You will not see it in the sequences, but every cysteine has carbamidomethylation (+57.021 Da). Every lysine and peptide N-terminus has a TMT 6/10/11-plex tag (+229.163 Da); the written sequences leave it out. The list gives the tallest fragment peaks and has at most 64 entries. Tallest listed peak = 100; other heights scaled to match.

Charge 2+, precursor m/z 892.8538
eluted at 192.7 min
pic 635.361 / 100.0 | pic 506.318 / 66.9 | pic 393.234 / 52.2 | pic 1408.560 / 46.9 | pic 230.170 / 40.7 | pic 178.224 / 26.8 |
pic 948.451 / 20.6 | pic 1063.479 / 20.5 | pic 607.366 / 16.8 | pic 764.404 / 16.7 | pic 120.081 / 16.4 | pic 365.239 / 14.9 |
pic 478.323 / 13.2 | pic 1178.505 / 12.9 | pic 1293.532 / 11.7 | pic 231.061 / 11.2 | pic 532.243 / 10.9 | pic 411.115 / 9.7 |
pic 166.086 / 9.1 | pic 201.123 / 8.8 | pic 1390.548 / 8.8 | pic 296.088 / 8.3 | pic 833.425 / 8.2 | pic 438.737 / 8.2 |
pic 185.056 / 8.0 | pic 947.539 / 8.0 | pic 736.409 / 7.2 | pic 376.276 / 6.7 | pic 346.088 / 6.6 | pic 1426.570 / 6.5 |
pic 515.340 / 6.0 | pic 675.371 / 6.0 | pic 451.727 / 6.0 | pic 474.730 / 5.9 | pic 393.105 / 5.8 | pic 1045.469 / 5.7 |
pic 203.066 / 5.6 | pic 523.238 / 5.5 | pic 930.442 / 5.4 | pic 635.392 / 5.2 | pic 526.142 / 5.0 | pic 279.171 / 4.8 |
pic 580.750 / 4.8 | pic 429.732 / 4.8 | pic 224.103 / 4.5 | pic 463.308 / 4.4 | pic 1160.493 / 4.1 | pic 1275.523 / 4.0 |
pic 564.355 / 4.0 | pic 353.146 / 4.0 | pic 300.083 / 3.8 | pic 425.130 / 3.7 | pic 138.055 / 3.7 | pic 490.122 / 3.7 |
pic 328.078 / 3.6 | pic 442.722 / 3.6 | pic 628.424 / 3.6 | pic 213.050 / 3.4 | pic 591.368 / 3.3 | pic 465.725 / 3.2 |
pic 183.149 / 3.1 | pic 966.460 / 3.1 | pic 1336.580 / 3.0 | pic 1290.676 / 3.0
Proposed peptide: YLEES[Phospho]DDDDDLF, 99%
Mods: phosphorylation on S5
Chemical formula: C71[13C]4H107N13[15N]O34P
Calculated monoisotopic mass: 1783.6916 Da
Precursor error: +0.8 ppm
Share of listed intensity explained: 67%
Bond coverage: 6 of 11
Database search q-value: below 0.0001
Peak annotations: 166.086 y1, 279.171 y2, 393.234 b1, 506.318 b2, 635.361 b3, 764.404 b4, 833.425 b5-H3PO4, 948.451 b6-H3PO4, 1063.479 b7-H3PO4, 1178.505 b8-H3PO4, 1293.532 b9-H3PO4, 1408.560 b10-H3PO4, 365.239 a1, 478.323 a2, 607.366 a3, 736.409 a4, 203.066 internal DD-CO, 231.061 internal DD, 346.088 internal DDD, 120.081 immonium F, 230.170 cleaved tag

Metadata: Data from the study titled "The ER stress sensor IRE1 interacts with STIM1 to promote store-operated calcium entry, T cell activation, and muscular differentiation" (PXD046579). The analysed material came from Mus musculus. Lysis, trypsin digestion, TMT labelling, pooling, Fe-NTA phosphopeptide enrichment; nanoLC C18 180 min gradient on Orbitrap Fusion Lumos, DDA with HCD MS2 in Orbitrap. Recorded for this sample: strain: mouse embryonic fibroblasts; material: cells; medium: 25 mM glucose medium; extract: Fe-NTA phosphopeptide enrichment; mixed genotypes: IRE1 knockout and IRE1 knockout with IRE1-HA re-expression. The peptides result from digestion with trypsin. The peptide ions were fragmented by HCD; the mass spectrometer was Orbitrap Fusion Lumos.